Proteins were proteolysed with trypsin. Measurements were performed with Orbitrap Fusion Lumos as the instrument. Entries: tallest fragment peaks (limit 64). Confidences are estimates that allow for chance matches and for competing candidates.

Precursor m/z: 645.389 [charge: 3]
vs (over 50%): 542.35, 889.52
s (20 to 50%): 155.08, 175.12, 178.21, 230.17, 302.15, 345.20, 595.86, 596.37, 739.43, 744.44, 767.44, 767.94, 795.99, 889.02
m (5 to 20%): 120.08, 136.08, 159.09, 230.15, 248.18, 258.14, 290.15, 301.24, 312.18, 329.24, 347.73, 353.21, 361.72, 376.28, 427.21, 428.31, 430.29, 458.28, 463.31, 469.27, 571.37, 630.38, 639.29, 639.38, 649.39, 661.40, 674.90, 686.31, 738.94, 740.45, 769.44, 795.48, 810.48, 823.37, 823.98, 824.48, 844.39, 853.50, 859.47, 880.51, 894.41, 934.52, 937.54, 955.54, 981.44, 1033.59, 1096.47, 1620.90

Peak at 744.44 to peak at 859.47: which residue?
A residue mass of 115.03, that of aspartate (D), matches the observed gap of 115.03.

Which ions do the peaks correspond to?
175.12  y1 +R
744.44  y7
859.47  y8 +D
795.48  y12^2+
345.20  b1 +(tmt)-D
458.28  b2 +L
571.37  b3 +L
595.86  b6^2+ +FK(tmt)D
639.38  b7^2+ +S
674.90  b8^2+ +A
767.44  b10^2+ +QG
823.98  b11^2+ +L
430.29  a2
120.08  F immonium
230.17  cleaved tag
596.37  b6^2+ M+1
767.94  b10^2+ M+1
824.48  b11^2+ M+1

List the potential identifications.
(tmt)-DLLFK(tmt)DSAQGLLR, 99%

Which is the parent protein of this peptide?
Serotransferrin (TF, A0ABI7XZV6), residues 316 to 328.

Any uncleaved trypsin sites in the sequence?
Total missed: 1 (after K5).

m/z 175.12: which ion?
m/z 175.12 is y1: the last residue (R), charge 1+.

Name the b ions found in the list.
b1, b2, b3, b6, b7, b8, b10 and b11.